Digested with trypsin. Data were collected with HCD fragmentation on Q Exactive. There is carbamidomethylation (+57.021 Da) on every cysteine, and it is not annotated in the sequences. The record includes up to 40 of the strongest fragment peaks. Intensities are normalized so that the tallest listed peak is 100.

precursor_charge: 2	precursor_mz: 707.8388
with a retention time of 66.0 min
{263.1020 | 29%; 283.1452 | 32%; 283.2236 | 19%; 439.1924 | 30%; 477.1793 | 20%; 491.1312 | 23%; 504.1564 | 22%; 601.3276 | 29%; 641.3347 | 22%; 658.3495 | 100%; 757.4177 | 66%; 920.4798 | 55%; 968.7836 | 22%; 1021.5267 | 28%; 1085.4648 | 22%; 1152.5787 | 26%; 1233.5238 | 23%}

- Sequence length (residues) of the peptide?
  It contains 12 residues.

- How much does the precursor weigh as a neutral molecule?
  It comes to 1413.663 Da, via (m/z − 1.00728) × 2.

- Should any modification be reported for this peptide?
  No, nothing to report.

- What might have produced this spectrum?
  FDMTYVGPDNKK
Probability: 0.99

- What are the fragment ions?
  y5 at 601.3276; y6 at 658.3495; y7 at 757.4177; y8 at 920.4798; y9 at 1021.5267; b2 at 263.1020; b4-H2O at 477.1793

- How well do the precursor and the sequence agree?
  With a calculated m/z of 707.8372, the error comes to +2.3 ppm.

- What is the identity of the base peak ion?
  The m/z 658.3495 peak is y6, meaning the last 6 residues (GPDNKK), charge 1+.

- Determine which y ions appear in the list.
  y5, y6, y7, y8 and y9.

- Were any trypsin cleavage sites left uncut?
  1 (after K11).